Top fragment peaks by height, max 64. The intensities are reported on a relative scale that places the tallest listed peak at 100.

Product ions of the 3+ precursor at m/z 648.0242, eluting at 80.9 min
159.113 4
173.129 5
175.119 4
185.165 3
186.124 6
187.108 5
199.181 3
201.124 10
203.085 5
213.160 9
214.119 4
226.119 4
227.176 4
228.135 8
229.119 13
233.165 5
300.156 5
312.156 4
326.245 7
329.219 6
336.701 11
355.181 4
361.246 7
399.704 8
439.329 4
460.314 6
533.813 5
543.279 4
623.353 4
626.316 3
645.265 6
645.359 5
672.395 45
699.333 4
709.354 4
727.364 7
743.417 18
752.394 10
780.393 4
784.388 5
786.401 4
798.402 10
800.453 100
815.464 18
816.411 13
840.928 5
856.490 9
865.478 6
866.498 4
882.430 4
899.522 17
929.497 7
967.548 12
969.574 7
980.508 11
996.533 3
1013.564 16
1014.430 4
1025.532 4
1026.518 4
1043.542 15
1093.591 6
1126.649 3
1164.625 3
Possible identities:
* VSGIDATTALNVGAPDVTLK (secure, 99%)
Formula: C84H144N22O30
Calculated monoisotopic mass: 1941.0419 Da
Share of listed intensity explained: 61%
Backbone bonds with an ion: 9 of 19
Neutral mass: 1941.051 Da
Peak identities: 361.246 (y(3) +TLK); 460.314 (y(4) +V); 672.395 (y(6) +PD); 336.701 (y(6)^2); 800.453 (y(8) +GA); 899.522 (y(9) +V); 1013.564 (y(10) +N); 1126.649 (y(11) +L); 187.108 (b(2) +VS); 543.279 (b(6)); 816.411 (b(9) +TTA); 929.497 (b(10) +L); 1043.542 (b(11) +N); 996.533 (y(10)-NH3); 226.119 (b(3)-H2O); 626.316 (b(7)-H2O); 727.364 (b(8)-H2O); 798.402 (b(9)-H2O); 1025.532 (b(11)-H2O); 1026.518 (b(11)-NH3); 159.113 (a(2)); 173.129 (internal VT-CO); 186.124 (internal NV-CO); 201.124 (internal VT); 214.119 (internal NV); 228.135 (internal LN); 229.119 (internal ID); 300.156 (internal IDA); 312.156 (internal PDV)

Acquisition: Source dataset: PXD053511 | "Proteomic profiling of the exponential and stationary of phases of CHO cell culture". Biological source: Cricetulus griseus. Sample details: strain: CHO-K1GS (non-antibody producing); material: cell pellet; medium: CD FortiCHO with 4 mM L-glutamine; treatment: cycloheximide before harvest; dose: 100 µg/ml for 5 min; time: 96 h (exponential phase). enzyme=trypsin. The instrument in this experiment was Orbitrap Eclipse; ions were fragmented by HCD.